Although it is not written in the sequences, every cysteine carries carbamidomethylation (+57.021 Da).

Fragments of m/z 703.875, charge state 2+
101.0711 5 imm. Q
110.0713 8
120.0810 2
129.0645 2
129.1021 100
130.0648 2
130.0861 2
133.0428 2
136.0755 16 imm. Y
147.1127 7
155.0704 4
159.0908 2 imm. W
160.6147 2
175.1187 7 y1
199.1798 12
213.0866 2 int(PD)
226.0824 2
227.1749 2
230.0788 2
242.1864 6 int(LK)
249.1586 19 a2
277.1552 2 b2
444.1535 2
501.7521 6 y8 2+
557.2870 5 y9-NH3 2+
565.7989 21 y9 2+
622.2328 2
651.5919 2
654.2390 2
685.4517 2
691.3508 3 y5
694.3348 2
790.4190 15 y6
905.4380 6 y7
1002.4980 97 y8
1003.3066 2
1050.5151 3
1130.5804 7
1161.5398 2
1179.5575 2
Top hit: YLKPDVTQTWR
Confidence: very high, 99%
Alternatives: nothing close
PTMs: none | Formula: C65H99N17O18 | Calculated monoisotopic mass: 1405.7354 Da | Explained intensity: 55% | Cleavages seen: 6 of 10 | Protein's organism: Homo sapiens | Precursor neutral mass: 1405.735 Da

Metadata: Organism(s): Homo sapiens. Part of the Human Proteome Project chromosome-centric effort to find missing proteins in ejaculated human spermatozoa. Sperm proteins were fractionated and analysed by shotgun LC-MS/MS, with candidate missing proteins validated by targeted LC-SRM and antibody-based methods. The sample: material: ejaculated spermatozoa. Cleavage enzyme: trypsin. Which fragmentation method? HCD.